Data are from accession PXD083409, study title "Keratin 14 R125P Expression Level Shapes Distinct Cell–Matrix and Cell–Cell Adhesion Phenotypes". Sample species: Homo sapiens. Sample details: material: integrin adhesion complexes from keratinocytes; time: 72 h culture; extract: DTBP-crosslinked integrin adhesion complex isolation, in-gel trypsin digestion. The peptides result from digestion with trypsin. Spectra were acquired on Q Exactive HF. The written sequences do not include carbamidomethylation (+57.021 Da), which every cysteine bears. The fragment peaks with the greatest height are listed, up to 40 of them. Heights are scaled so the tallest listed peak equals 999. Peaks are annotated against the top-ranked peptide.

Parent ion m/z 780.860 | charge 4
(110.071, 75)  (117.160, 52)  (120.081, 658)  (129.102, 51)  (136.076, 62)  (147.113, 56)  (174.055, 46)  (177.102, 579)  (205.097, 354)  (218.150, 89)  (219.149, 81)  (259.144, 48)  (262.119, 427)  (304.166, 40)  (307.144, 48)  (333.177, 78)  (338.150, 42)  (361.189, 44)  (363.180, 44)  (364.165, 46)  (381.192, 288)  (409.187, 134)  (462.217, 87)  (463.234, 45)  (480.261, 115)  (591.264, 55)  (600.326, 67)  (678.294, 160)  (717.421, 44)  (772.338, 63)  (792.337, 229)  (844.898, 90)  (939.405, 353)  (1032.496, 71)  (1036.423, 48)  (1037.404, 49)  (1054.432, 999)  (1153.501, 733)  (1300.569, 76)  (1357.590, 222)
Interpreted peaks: none made
Leading candidate: unassigned